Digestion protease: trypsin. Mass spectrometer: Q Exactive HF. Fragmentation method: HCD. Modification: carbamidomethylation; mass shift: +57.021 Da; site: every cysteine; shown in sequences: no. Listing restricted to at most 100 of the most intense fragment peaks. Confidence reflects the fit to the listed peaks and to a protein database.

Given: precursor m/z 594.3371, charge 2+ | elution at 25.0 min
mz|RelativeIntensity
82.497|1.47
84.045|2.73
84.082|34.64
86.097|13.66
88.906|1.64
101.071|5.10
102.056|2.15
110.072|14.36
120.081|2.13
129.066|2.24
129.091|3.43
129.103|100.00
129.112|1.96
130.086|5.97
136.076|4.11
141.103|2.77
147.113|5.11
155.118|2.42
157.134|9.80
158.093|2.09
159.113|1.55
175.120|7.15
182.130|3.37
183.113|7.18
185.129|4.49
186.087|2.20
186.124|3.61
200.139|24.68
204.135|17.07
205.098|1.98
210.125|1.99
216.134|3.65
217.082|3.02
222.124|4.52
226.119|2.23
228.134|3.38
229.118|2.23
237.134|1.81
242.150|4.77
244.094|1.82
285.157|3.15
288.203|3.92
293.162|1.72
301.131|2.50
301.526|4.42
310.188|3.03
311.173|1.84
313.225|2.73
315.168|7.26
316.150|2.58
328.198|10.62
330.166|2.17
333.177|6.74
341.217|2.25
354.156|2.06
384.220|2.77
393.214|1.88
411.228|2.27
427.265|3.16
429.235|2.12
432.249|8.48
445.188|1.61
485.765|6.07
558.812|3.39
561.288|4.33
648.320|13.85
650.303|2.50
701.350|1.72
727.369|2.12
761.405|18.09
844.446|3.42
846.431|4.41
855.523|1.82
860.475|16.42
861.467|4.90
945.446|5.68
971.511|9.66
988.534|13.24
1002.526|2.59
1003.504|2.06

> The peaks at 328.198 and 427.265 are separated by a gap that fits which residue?
Observed 99.067, residue mass 99.068, matched to valine (V).

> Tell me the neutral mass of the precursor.
Take the m/z, subtract 1.00728, multiply what remains by 2, and you get 1186.660 Da.

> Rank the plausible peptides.
- AKQVLSEVEGK, 0.99

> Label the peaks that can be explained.
84.045 = Imm-E-H2O; 84.082 = Imm-K-NH3; 86.097 = Imm-L/I; 101.071 = Imm-Q; 102.056 = Imm-E; 129.103 = y1-H2O; 130.086 = y1-NH3; 147.113 = y1; 182.130 = b2-H2O; 183.113 = b2-NH3; 186.124 = y2-H2O; 200.139 = b2; 204.135 = y2; 310.188 = b3-H2O; 311.173 = b3-NH3; 315.168 = y3-H2O; 316.150 = y3-NH3; 328.198 = b3; 330.166 = internal-LSE; 333.177 = y3; 341.217 = internal-QVL; 427.265 = b4; 429.235 = internal-VLSE; 432.249 = y4; 485.765 = y9-H2O 2+; 558.812 = y10 2+; 561.288 = y5; 648.320 = y6; 761.405 = y7; 860.475 = y8; 971.511 = y9-NH3; 988.534 = y9